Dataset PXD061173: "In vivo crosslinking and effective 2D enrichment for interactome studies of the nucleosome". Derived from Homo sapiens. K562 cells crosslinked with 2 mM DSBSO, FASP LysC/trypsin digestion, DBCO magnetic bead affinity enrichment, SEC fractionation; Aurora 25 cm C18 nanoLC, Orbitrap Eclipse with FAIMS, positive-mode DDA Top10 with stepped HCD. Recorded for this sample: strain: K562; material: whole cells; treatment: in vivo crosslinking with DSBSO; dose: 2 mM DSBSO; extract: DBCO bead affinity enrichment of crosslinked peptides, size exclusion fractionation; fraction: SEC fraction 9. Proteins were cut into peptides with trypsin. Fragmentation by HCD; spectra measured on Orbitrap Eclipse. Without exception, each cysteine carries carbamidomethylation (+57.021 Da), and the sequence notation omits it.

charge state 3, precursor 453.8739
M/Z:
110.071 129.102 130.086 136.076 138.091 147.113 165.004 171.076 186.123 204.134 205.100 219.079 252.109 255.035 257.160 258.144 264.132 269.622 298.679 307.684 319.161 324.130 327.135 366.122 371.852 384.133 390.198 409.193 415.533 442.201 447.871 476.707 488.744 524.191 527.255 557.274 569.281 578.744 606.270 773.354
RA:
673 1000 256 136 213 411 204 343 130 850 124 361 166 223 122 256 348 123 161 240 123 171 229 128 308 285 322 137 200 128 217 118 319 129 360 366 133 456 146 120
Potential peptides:
1. DMHSAYKHADGK (prob. 99%)
Elemental formula: C57H86N18O19S
Mass error: -2.8 ppm
Bond coverage: 8 of 11
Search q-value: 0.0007
Source protein: U1 small nuclear ribonucleoprotein 70 kDa (SNRNP70, P08621)
Protein positions: 156-167
Residues the ladder does not order: S4-K7
Ions assigned: 147.113 y1 | 204.134 y2 | 319.161 y3 | 390.198 y4 | 527.255 y5 | 264.132 y5 2+ | 488.744 y9 2+ | 557.274 y10 2+ | 371.852 y10 3+ | 415.533 y11 3+ | 384.133 b3 | 578.744 b10 2+ | 129.102 y1-H2O | 130.086 y1-NH3 | 186.123 y2-H2O | 366.122 b3-H2O | 524.191 b5-H2O | 476.707 b8-H2O 2+ | 219.079 a2 | 447.871 parent-H2O 3+ | 324.130 internal-HAD | 110.071 immonium H | 136.076 immonium Y